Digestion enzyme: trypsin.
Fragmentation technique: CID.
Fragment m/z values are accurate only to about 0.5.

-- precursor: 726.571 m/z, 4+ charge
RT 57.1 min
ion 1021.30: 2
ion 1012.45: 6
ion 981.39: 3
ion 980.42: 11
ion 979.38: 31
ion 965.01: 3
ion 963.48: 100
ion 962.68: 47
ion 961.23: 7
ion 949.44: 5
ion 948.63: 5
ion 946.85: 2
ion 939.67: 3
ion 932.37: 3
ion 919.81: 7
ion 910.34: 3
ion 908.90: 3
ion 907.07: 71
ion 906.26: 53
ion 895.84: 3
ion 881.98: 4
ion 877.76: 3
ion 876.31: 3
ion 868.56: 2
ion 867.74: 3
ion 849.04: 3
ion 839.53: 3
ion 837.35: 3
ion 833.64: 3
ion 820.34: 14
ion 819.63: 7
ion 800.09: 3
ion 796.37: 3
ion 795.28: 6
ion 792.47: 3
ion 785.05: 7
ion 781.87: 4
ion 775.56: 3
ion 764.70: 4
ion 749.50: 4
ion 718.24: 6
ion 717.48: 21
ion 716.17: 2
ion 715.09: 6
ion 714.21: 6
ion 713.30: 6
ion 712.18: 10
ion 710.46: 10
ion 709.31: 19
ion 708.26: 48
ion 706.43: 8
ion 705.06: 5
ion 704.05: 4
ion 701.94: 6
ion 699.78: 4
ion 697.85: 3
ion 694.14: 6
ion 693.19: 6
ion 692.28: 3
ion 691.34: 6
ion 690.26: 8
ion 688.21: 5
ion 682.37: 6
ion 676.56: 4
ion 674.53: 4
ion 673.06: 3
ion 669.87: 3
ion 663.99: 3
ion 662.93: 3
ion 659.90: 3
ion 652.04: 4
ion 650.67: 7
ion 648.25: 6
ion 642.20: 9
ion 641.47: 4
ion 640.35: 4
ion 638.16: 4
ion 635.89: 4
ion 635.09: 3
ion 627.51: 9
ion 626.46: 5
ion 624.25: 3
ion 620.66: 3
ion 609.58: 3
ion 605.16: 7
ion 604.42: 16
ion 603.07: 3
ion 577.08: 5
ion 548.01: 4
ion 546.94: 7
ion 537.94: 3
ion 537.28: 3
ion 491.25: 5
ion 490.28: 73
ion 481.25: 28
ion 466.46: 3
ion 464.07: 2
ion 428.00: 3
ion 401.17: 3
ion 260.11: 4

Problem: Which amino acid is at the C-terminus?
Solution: Lysine [K].

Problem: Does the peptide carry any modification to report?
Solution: Yes - methylthio (MMTS) blocking on C2 and oxidation on M21.

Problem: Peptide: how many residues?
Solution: Residue count: 27.

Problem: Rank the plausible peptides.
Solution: VC(mmts)VFGDQHHLDEAAAGDIPSM(ox)SADDLK, 99%

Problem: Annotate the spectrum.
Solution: [(260.11, "y2+"), (490.28, "y4+"), (648.25, "y6+"), (979.38, "y9+"), (604.42, "y11++"), (932.37, "b8+"), (820.34, "b15++"), (906.26, "b17++"), (962.68, "b18++"), (491.25, "y4+ M+1"), (980.42, "y9+ M+1")]

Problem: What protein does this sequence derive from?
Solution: Large ribosomal subunit protein uL1 (rpl-10a, Q9N4I4, Caenorhabditis elegans), residues 64 to 90 (other genes whose proteins hold it: 2).

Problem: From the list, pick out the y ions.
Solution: y2, y4, y6, y9 and y11.

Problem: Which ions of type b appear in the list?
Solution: b8, b15, b17 and b18.